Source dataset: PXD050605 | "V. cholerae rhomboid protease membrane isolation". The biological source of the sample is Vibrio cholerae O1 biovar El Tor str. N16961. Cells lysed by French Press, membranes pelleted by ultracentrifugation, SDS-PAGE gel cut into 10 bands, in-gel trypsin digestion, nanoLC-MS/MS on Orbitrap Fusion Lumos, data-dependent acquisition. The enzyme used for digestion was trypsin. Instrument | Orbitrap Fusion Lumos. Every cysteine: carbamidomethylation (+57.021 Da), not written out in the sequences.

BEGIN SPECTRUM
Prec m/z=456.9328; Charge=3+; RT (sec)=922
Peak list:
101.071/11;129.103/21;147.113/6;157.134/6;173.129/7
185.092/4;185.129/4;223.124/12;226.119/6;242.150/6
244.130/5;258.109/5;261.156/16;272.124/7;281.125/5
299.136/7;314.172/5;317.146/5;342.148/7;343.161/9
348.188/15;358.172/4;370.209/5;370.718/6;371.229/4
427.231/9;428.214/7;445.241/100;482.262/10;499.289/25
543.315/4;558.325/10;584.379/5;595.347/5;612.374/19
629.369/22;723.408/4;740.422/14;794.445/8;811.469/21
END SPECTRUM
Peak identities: 147.113: y(1); 261.156: y(2); 348.188: y(3); 445.241: y(4); 223.124: y(4) 2+; 558.325: y(5); 629.369: y(6); 371.229: b(3); 499.289: b(4); 612.374: b(5); 370.718: b(6) 2+; 811.469: b(7); 129.103: y(1)-H2O; 244.130: y(2)-NH3; 427.231: y(4)-H2O; 428.214: y(4)-NH3; 370.209: y(7)-H2O 2+; 482.262: b(4)-NH3; 595.347: b(5)-NH3; 723.408: b(6)-NH3; 794.445: b(7)-NH3; 584.379: a(5); 157.134: int(AL-CO); 185.092: int(PS); 185.129: int(AL); 242.150: int(QL); 258.109: int(EQ); 281.125: int(PSN-H2O); 299.136: int(PSN); 101.071: immonium Q
Call: KIEQLQALPSNK
Match confidence: 0.99
Modifications: none
Calculated monoisotopic mass: 1367.7773 Da
Bonds covered: 9 of 11
Taxon: Vibrio cholerae
Neutral mass: 1367.777 Da